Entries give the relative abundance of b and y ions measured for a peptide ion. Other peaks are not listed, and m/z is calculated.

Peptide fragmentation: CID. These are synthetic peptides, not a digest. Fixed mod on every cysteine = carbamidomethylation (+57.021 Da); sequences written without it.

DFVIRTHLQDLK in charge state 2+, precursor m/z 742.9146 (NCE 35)
m_z=260.197 | int=16 | annotation=y2
m_z=263.103 | int=4 | annotation=b2
m_z=362.171 | int=4 | annotation=b3
m_z=366.706 | int=1 | annotation=b6^2+
m_z=375.224 | int=5 | annotation=y3
m_z=377.216 | int=1 | annotation=y6^2+
m_z=435.235 | int=2 | annotation=b7^2+
m_z=475.255 | int=1 | annotation=b4
m_z=491.777 | int=4 | annotation=b8^2+
m_z=503.282 | int=5 | annotation=y4
m_z=505.791 | int=1 | annotation=y8^2+
m_z=555.806 | int=17 | annotation=b9^2+
m_z=562.333 | int=3 | annotation=y9^2+
m_z=613.320 | int=100 | annotation=b10^2+
m_z=616.366 | int=8 | annotation=y5
m_z=631.356 | int=7 | annotation=b5
m_z=669.862 | int=27 | annotation=b11^2+
m_z=685.401 | int=60 | annotation=y11^2+
m_z=732.404 | int=4 | annotation=b6
m_z=753.425 | int=3 | annotation=y6
m_z=854.473 | int=5 | annotation=y7
m_z=869.463 | int=16 | annotation=b7
m_z=982.547 | int=18 | annotation=b8
m_z=1010.574 | int=4 | annotation=y8
m_z=1110.605 | int=17 | annotation=b9
m_z=1123.658 | int=4 | annotation=y9
m_z=1222.727 | int=1 | annotation=y10
m_z=1225.632 | int=46 | annotation=b10
m_z=1338.716 | int=5 | annotation=b11

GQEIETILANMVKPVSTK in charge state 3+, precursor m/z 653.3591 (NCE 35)
m_z=186.087 | int=1 | annotation=b2
m_z=248.160 | int=1 | annotation=y2
m_z=266.160 | int=1 | annotation=y5^2+
m_z=315.130 | int=6 | annotation=b3
m_z=330.208 | int=1 | annotation=y6^2+
m_z=335.193 | int=1 | annotation=y3
m_z=379.742 | int=1 | annotation=y7^2+
m_z=428.214 | int=4 | annotation=b4
m_z=434.261 | int=1 | annotation=y4
m_z=445.262 | int=1 | annotation=y8^2+
m_z=502.284 | int=4 | annotation=y9^2+
m_z=531.314 | int=3 | annotation=y5
m_z=537.802 | int=10 | annotation=y10^2+
m_z=557.257 | int=4 | annotation=b5
m_z=594.344 | int=10 | annotation=y11^2+
m_z=658.304 | int=1 | annotation=b6
m_z=659.409 | int=1 | annotation=y6
m_z=701.410 | int=18 | annotation=y13^2+
m_z=714.382 | int=3 | annotation=b13^2+
m_z=758.477 | int=2 | annotation=y7
m_z=762.908 | int=1 | annotation=b14^2+
m_z=765.932 | int=50 | annotation=y14^2+
m_z=771.388 | int=7 | annotation=b7
m_z=812.442 | int=1 | annotation=b15^2+
m_z=822.474 | int=41 | annotation=y15^2+
m_z=855.958 | int=1 | annotation=b16^2+
m_z=884.472 | int=4 | annotation=b8
m_z=886.995 | int=100 | annotation=y16^2+
m_z=889.518 | int=2 | annotation=y8
m_z=906.482 | int=1 | annotation=b17^2+
m_z=951.024 | int=1 | annotation=y17^2+
m_z=955.509 | int=1 | annotation=b9
m_z=1003.560 | int=1 | annotation=y9
m_z=1069.552 | int=1 | annotation=b10
m_z=1074.598 | int=1 | annotation=y10
m_z=1187.682 | int=1 | annotation=y11
m_z=1299.661 | int=1 | annotation=b12
m_z=1300.766 | int=1 | annotation=y12

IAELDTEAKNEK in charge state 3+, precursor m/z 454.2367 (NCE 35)
m_z=147.113 | int=1 | annotation=y1
m_z=185.128 | int=15 | annotation=b2
m_z=276.155 | int=1 | annotation=y2
m_z=295.169 | int=2 | annotation=y5^2+
m_z=314.171 | int=3 | annotation=b3
m_z=390.198 | int=2 | annotation=y3
m_z=410.214 | int=11 | annotation=y7^2+
m_z=427.255 | int=2 | annotation=b4
m_z=467.727 | int=5 | annotation=y8^2+
m_z=486.256 | int=1 | annotation=b9^2+
m_z=518.293 | int=1 | annotation=y4
m_z=524.269 | int=14 | annotation=y9^2+
m_z=542.282 | int=3 | annotation=b5
m_z=543.277 | int=1 | annotation=b10^2+
m_z=588.791 | int=100 | annotation=y10^2+
m_z=589.330 | int=70 | annotation=y5
m_z=607.799 | int=2 | annotation=b11^2+
m_z=624.309 | int=58 | annotation=y11^2+
m_z=643.330 | int=1 | annotation=b6
m_z=718.373 | int=1 | annotation=y6
m_z=772.372 | int=1 | annotation=b7
m_z=819.421 | int=1 | annotation=y7
m_z=934.448 | int=1 | annotation=y8
m_z=971.504 | int=1 | annotation=b9
m_z=1047.532 | int=1 | annotation=y9
m_z=1085.547 | int=1 | annotation=b10

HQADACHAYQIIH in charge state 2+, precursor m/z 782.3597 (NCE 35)
m_z=266.125 | int=8 | annotation=b2
m_z=269.161 | int=9 | annotation=y2
m_z=337.162 | int=2 | annotation=b3
m_z=342.132 | int=1 | annotation=b6^2+
m_z=382.245 | int=5 | annotation=y3
m_z=441.235 | int=1 | annotation=y7^2+
m_z=446.180 | int=2 | annotation=b8^2+
m_z=452.189 | int=11 | annotation=b4
m_z=510.303 | int=4 | annotation=y4
m_z=521.250 | int=1 | annotation=y8^2+
m_z=523.226 | int=5 | annotation=b5
m_z=527.712 | int=2 | annotation=b9^2+
m_z=591.741 | int=32 | annotation=b10^2+
m_z=614.282 | int=2 | annotation=y10^2+
m_z=648.283 | int=100 | annotation=b11^2+
m_z=673.367 | int=11 | annotation=y5
m_z=683.257 | int=8 | annotation=b6
m_z=704.825 | int=92 | annotation=b12^2+
m_z=713.830 | int=26 | annotation=y12^2+
m_z=744.404 | int=10 | annotation=y6
m_z=820.315 | int=9 | annotation=b7
m_z=881.463 | int=8 | annotation=y7
m_z=891.353 | int=10 | annotation=b8
m_z=1041.493 | int=7 | annotation=y8
m_z=1054.416 | int=13 | annotation=b9
m_z=1112.531 | int=16 | annotation=y9
m_z=1182.474 | int=14 | annotation=b10
m_z=1227.557 | int=8 | annotation=y10
m_z=1295.559 | int=27 | annotation=b11
m_z=1298.595 | int=29 | annotation=y11
m_z=1408.643 | int=48 | annotation=b12
m_z=1426.653 | int=1 | annotation=y12

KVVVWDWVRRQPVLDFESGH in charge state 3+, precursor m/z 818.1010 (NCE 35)
m_z=228.171 | int=1 | annotation=b2
m_z=300.130 | int=5 | annotation=y3
m_z=327.239 | int=1 | annotation=b3
m_z=346.138 | int=1 | annotation=y6^2+
m_z=364.211 | int=1 | annotation=b6^2+
m_z=426.307 | int=2 | annotation=b4
m_z=429.173 | int=1 | annotation=y4
m_z=452.214 | int=1 | annotation=y8^2+
m_z=457.250 | int=1 | annotation=b7^2+
m_z=576.241 | int=22 | annotation=y5
m_z=612.387 | int=1 | annotation=b5
m_z=642.820 | int=2 | annotation=y11^2+
m_z=662.885 | int=3 | annotation=b10^2+
m_z=691.268 | int=3 | annotation=y6
m_z=720.871 | int=1 | annotation=y12^2+
m_z=727.414 | int=22 | annotation=b6
m_z=770.405 | int=1 | annotation=y13^2+
m_z=775.441 | int=9 | annotation=b12^2+
m_z=804.352 | int=3 | annotation=y7
m_z=863.445 | int=45 | annotation=y14^2+
m_z=881.517 | int=4 | annotation=b14^2+
m_z=903.421 | int=1 | annotation=y8
m_z=913.493 | int=1 | annotation=b7
m_z=920.958 | int=4 | annotation=y15^2+
m_z=939.031 | int=78 | annotation=b15^2+
m_z=1000.473 | int=4 | annotation=y9
m_z=1012.561 | int=6 | annotation=b8
m_z=1012.565 | int=6 | annotation=b16^2+
m_z=1013.998 | int=10 | annotation=y16^2+
m_z=1063.532 | int=22 | annotation=y17^2+
m_z=1077.086 | int=46 | annotation=b17^2+
m_z=1113.066 | int=53 | annotation=y18^2+
m_z=1120.602 | int=11 | annotation=b18^2+
m_z=1128.532 | int=2 | annotation=y10
m_z=1149.113 | int=100 | annotation=b19^2+
m_z=1162.600 | int=24 | annotation=y19^2+
m_z=1168.663 | int=1 | annotation=b9
m_z=1284.633 | int=1 | annotation=y11
m_z=1324.764 | int=1 | annotation=b10
m_z=1440.734 | int=1 | annotation=y12
m_z=1452.822 | int=1 | annotation=b11
m_z=1539.803 | int=1 | annotation=y13
m_z=1725.882 | int=1 | annotation=y14

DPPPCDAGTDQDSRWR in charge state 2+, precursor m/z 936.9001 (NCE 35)
m_z=361.198 | int=1 | annotation=y2
m_z=517.299 | int=1 | annotation=y3
m_z=532.249 | int=1 | annotation=y8^2+
m_z=567.223 | int=1 | annotation=b5
m_z=596.279 | int=1 | annotation=y10^2+
m_z=604.331 | int=1 | annotation=y4
m_z=653.792 | int=1 | annotation=y11^2+
m_z=682.250 | int=1 | annotation=b6
m_z=719.358 | int=1 | annotation=y5
m_z=733.807 | int=1 | annotation=y12^2+
m_z=753.287 | int=1 | annotation=b7
m_z=756.805 | int=1 | annotation=b14^2+
m_z=782.334 | int=1 | annotation=y13^2+
m_z=810.309 | int=1 | annotation=b8
m_z=830.860 | int=4 | annotation=y14^2+
m_z=847.417 | int=1 | annotation=y6
m_z=849.844 | int=1 | annotation=b15^2+
m_z=879.387 | int=100 | annotation=y15^2+
m_z=911.356 | int=1 | annotation=b9
m_z=962.444 | int=1 | annotation=y7
m_z=1026.383 | int=1 | annotation=b10
m_z=1063.492 | int=1 | annotation=y8
m_z=1120.513 | int=1 | annotation=y9
m_z=1154.442 | int=1 | annotation=b11
m_z=1191.550 | int=2 | annotation=y10
m_z=1269.469 | int=1 | annotation=b12
m_z=1306.577 | int=1 | annotation=y11
m_z=1563.661 | int=1 | annotation=y13
m_z=1698.681 | int=1 | annotation=b15

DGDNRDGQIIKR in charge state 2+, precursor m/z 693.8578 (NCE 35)
m_z=288.083 | int=1 | annotation=b3
m_z=303.214 | int=1 | annotation=y2
m_z=337.130 | int=1 | annotation=b6^2+
m_z=365.641 | int=1 | annotation=b7^2+
m_z=402.126 | int=1 | annotation=b4
m_z=415.248 | int=1 | annotation=y7^2+
m_z=416.298 | int=1 | annotation=y3
m_z=429.670 | int=1 | annotation=b8^2+
m_z=486.212 | int=1 | annotation=b9^2+
m_z=493.299 | int=1 | annotation=y8^2+
m_z=529.382 | int=1 | annotation=y4
m_z=542.755 | int=3 | annotation=b10^2+
m_z=550.320 | int=92 | annotation=y9^2+
m_z=558.227 | int=4 | annotation=b5
m_z=606.802 | int=1 | annotation=b11^2+
m_z=607.834 | int=3 | annotation=y10^2+
m_z=636.344 | int=100 | annotation=y11^2+
m_z=657.441 | int=1 | annotation=y5
m_z=673.254 | int=13 | annotation=b6
m_z=714.462 | int=17 | annotation=y6
m_z=730.275 | int=1 | annotation=b7
m_z=829.489 | int=4 | annotation=y7
m_z=858.334 | int=1 | annotation=b8
m_z=971.418 | int=2 | annotation=b9
m_z=985.590 | int=1 | annotation=y8
m_z=1084.502 | int=2 | annotation=b10
m_z=1099.633 | int=1 | annotation=y9
m_z=1212.597 | int=16 | annotation=b11
m_z=1214.660 | int=1 | annotation=y10

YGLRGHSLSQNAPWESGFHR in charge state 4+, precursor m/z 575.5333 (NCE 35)
m_z=175.119 | int=5 | annotation=y1
m_z=201.771 | int=1 | annotation=y5^3+
m_z=221.092 | int=2 | annotation=b2
m_z=230.127 | int=4 | annotation=y3^2+
m_z=258.638 | int=8 | annotation=y4^2+
m_z=274.153 | int=1 | annotation=b5^2+
m_z=295.496 | int=1 | annotation=b8^3+
m_z=302.154 | int=29 | annotation=y5^2+
m_z=306.812 | int=1 | annotation=y7^3+
m_z=312.178 | int=13 | annotation=y2
m_z=334.176 | int=3 | annotation=b3
m_z=339.163 | int=4 | annotation=y8^3+
m_z=342.682 | int=20 | annotation=b6^2+
m_z=366.675 | int=7 | annotation=y6^2+
m_z=367.193 | int=4 | annotation=b10^3+
m_z=386.198 | int=24 | annotation=b7^2+
m_z=405.207 | int=14 | annotation=b11^3+
m_z=428.886 | int=35 | annotation=b12^3+
m_z=442.741 | int=24 | annotation=b8^2+
m_z=443.543 | int=16 | annotation=y11^3+
m_z=459.246 | int=71 | annotation=y3
m_z=461.237 | int=13 | annotation=b13^3+
m_z=472.553 | int=7 | annotation=y12^3+
m_z=486.257 | int=22 | annotation=b9^2+
m_z=490.277 | int=13 | annotation=b4
m_z=508.241 | int=78 | annotation=y8^2+
m_z=516.268 | int=39 | annotation=y4
m_z=523.264 | int=13 | annotation=b14^3+
m_z=539.259 | int=27 | annotation=y14^3+
m_z=543.759 | int=20 | annotation=y9^2+
m_z=547.299 | int=10 | annotation=b5
m_z=550.286 | int=64 | annotation=b10^2+
m_z=566.278 | int=80 | annotation=b15^3+
m_z=595.289 | int=9 | annotation=b16^3+
m_z=600.781 | int=8 | annotation=y10^2+
m_z=603.300 | int=95 | annotation=y5
m_z=607.307 | int=73 | annotation=b11^2+
m_z=614.296 | int=6 | annotation=b17^3+
m_z=642.826 | int=100 | annotation=b12^2+
m_z=663.318 | int=6 | annotation=b18^3+
m_z=664.810 | int=15 | annotation=y11^2+
m_z=684.358 | int=18 | annotation=b6
m_z=691.352 | int=33 | annotation=b13^2+
m_z=708.326 | int=51 | annotation=y12^2+
m_z=712.688 | int=4 | annotation=y19^3+
m_z=732.342 | int=43 | annotation=y6
m_z=764.868 | int=8 | annotation=y13^2+
m_z=771.390 | int=57 | annotation=b7
m_z=784.392 | int=76 | annotation=b14^2+
m_z=808.384 | int=7 | annotation=y14^2+
m_z=848.913 | int=48 | annotation=b15^2+
m_z=884.474 | int=24 | annotation=b8
m_z=892.429 | int=5 | annotation=b16^2+
m_z=905.424 | int=2 | annotation=y16^2+
m_z=918.422 | int=11 | annotation=y7
m_z=920.940 | int=5 | annotation=b17^2+
m_z=971.506 | int=1 | annotation=b9
m_z=983.475 | int=1 | annotation=y17^2+
m_z=1015.474 | int=23 | annotation=y8
m_z=1086.512 | int=1 | annotation=y9
m_z=1099.564 | int=1 | annotation=b10
m_z=1213.607 | int=1 | annotation=b11
m_z=1284.644 | int=1 | annotation=b12
m_z=1752.820 | int=1 | annotation=y15

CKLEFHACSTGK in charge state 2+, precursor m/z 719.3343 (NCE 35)
m_z=204.134 | int=1 | annotation=y2
m_z=289.133 | int=25 | annotation=b2
m_z=305.182 | int=5 | annotation=y3
m_z=312.145 | int=1 | annotation=y6^2+
m_z=392.214 | int=13 | annotation=y4
m_z=402.217 | int=31 | annotation=b3
m_z=408.197 | int=2 | annotation=b6^2+
m_z=454.208 | int=3 | annotation=y8^2+
m_z=531.260 | int=34 | annotation=b4
m_z=552.245 | int=32 | annotation=y5
m_z=567.247 | int=3 | annotation=b9^2+
m_z=575.271 | int=15 | annotation=y10^2+
m_z=617.771 | int=8 | annotation=b10^2+
m_z=623.282 | int=59 | annotation=y6
m_z=639.319 | int=15 | annotation=y11^2+
m_z=646.282 | int=37 | annotation=b11^2+
m_z=678.328 | int=31 | annotation=b5
m_z=760.341 | int=74 | annotation=y7
m_z=815.387 | int=37 | annotation=b6
m_z=886.424 | int=27 | annotation=b7
m_z=907.409 | int=91 | annotation=y8
m_z=1036.452 | int=86 | annotation=y9
m_z=1046.455 | int=15 | annotation=b8
m_z=1133.487 | int=11 | annotation=b9
m_z=1149.536 | int=100 | annotation=y10
m_z=1234.534 | int=9 | annotation=b10
m_z=1277.631 | int=1 | annotation=y11
m_z=1291.556 | int=7 | annotation=b11

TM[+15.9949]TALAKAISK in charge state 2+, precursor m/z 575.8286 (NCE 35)
m_z=234.145 | int=18 | annotation=y2
m_z=249.090 | int=19 | annotation=b2
m_z=273.684 | int=1 | annotation=y5^2+
m_z=309.203 | int=1 | annotation=y6^2+
m_z=347.229 | int=6 | annotation=y3
m_z=350.138 | int=11 | annotation=b3
m_z=365.745 | int=2 | annotation=y7^2+
m_z=367.199 | int=1 | annotation=b7^2+
m_z=401.263 | int=2 | annotation=y8^2+
m_z=418.266 | int=18 | annotation=y4
m_z=421.175 | int=8 | annotation=b4
m_z=451.787 | int=23 | annotation=y9^2+
m_z=459.260 | int=1 | annotation=b9^2+
m_z=502.776 | int=2 | annotation=b10^2+
m_z=525.305 | int=11 | annotation=y10^2+
m_z=534.259 | int=6 | annotation=b5
m_z=546.361 | int=19 | annotation=y5
m_z=605.296 | int=5 | annotation=b6
m_z=617.398 | int=41 | annotation=y6
m_z=730.482 | int=48 | annotation=y7
m_z=733.391 | int=3 | annotation=b7
m_z=801.519 | int=40 | annotation=y8
m_z=804.428 | int=7 | annotation=b8
m_z=902.567 | int=100 | annotation=y9
m_z=917.512 | int=28 | annotation=b9
m_z=1004.544 | int=10 | annotation=b10
m_z=1049.602 | int=1 | annotation=y10

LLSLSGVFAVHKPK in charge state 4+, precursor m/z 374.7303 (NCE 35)
m_z=147.113 | int=1 | annotation=y1
m_z=170.445 | int=1 | annotation=y4^3+
m_z=186.634 | int=1 | annotation=y3^2+
m_z=203.467 | int=1 | annotation=y5^3+
m_z=227.147 | int=7 | annotation=y6^3+
m_z=227.175 | int=7 | annotation=b2
m_z=244.166 | int=7 | annotation=y2
m_z=255.163 | int=1 | annotation=y4^2+
m_z=276.169 | int=15 | annotation=y7^3+
m_z=304.698 | int=3 | annotation=y5^2+
m_z=309.192 | int=14 | annotation=y8^3+
m_z=314.207 | int=4 | annotation=b3
m_z=328.199 | int=28 | annotation=y9^3+
m_z=340.216 | int=6 | annotation=y6^2+
m_z=357.210 | int=31 | annotation=y10^3+
m_z=372.261 | int=1 | annotation=y3
m_z=413.750 | int=100 | annotation=y7^2+
m_z=418.252 | int=18 | annotation=b12^3+
m_z=423.915 | int=22 | annotation=y12^3+
m_z=427.292 | int=10 | annotation=b4
m_z=450.603 | int=1 | annotation=b13^3+
m_z=461.610 | int=5 | annotation=y13^3+
m_z=463.285 | int=20 | annotation=y8^2+
m_z=491.795 | int=61 | annotation=y9^2+
m_z=509.319 | int=1 | annotation=y4
m_z=514.324 | int=3 | annotation=b5
m_z=535.311 | int=20 | annotation=y10^2+
m_z=562.827 | int=2 | annotation=b11^2+
m_z=571.345 | int=19 | annotation=b6
m_z=591.853 | int=1 | annotation=y11^2+
m_z=608.388 | int=1 | annotation=y5
m_z=626.874 | int=2 | annotation=b12^2+
m_z=635.369 | int=1 | annotation=y12^2+
m_z=670.413 | int=2 | annotation=b7
m_z=675.401 | int=1 | annotation=b13^2+
m_z=679.425 | int=1 | annotation=y6
m_z=817.482 | int=1 | annotation=b8
m_z=826.493 | int=1 | annotation=y7

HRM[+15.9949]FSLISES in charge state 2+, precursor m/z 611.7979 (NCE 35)
m_z=235.092 | int=2 | annotation=y2
m_z=294.167 | int=2 | annotation=b2
m_z=322.124 | int=5 | annotation=y3
m_z=338.155 | int=1 | annotation=b5^2+
m_z=394.697 | int=7 | annotation=b6^2+
m_z=435.209 | int=3 | annotation=y4
m_z=441.203 | int=2 | annotation=b3
m_z=451.239 | int=32 | annotation=b7^2+
m_z=494.755 | int=24 | annotation=b8^2+
m_z=543.268 | int=2 | annotation=y9^2+
m_z=548.293 | int=3 | annotation=y5
m_z=559.277 | int=100 | annotation=b9^2+
m_z=588.271 | int=6 | annotation=b4
m_z=635.325 | int=1 | annotation=y6
m_z=675.303 | int=2 | annotation=b5
m_z=782.393 | int=1 | annotation=y7
m_z=788.387 | int=13 | annotation=b6
m_z=901.471 | int=27 | annotation=b7
m_z=929.428 | int=2 | annotation=y8
m_z=988.503 | int=4 | annotation=b8
m_z=1085.530 | int=1 | annotation=y9
m_z=1117.546 | int=1 | annotation=b9

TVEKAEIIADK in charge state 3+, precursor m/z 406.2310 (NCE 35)
m_z=147.113 | int=2 | annotation=y1
m_z=167.092 | int=1 | annotation=y3^2+
m_z=201.123 | int=16 | annotation=b2
m_z=223.634 | int=3 | annotation=y4^2+
m_z=262.140 | int=1 | annotation=y2
m_z=265.153 | int=1 | annotation=b5^2+
m_z=280.176 | int=2 | annotation=y5^2+
m_z=330.166 | int=4 | annotation=b3
m_z=333.177 | int=9 | annotation=y3
m_z=386.216 | int=4 | annotation=b7^2+
m_z=442.758 | int=4 | annotation=b8^2+
m_z=444.263 | int=3 | annotation=y8^2+
m_z=446.261 | int=9 | annotation=y4
m_z=458.261 | int=1 | annotation=b4
m_z=478.277 | int=2 | annotation=b9^2+
m_z=508.785 | int=100 | annotation=y9^2+
m_z=529.298 | int=1 | annotation=b5
m_z=535.790 | int=3 | annotation=b10^2+
m_z=558.319 | int=12 | annotation=y10^2+
m_z=559.345 | int=4 | annotation=y5
m_z=658.341 | int=4 | annotation=b6
m_z=688.388 | int=1 | annotation=y6
m_z=759.425 | int=1 | annotation=y7
m_z=771.425 | int=4 | annotation=b7
m_z=884.509 | int=1 | annotation=b8
m_z=887.520 | int=1 | annotation=y8

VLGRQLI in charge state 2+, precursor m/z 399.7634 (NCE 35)
m_z=132.102 | int=3 | annotation=y1
m_z=213.160 | int=21 | annotation=b2
m_z=245.186 | int=5 | annotation=y2
m_z=265.176 | int=1 | annotation=y4^2+
m_z=270.181 | int=2 | annotation=b3
m_z=277.674 | int=1 | annotation=b5^2+
m_z=334.216 | int=11 | annotation=b6^2+
m_z=350.229 | int=15 | annotation=y6^2+
m_z=373.245 | int=1 | annotation=y3
m_z=426.282 | int=1 | annotation=b4
m_z=529.346 | int=1 | annotation=y4
m_z=554.341 | int=6 | annotation=b5
m_z=586.367 | int=100 | annotation=y5
m_z=667.425 | int=13 | annotation=b6
m_z=699.451 | int=8 | annotation=y6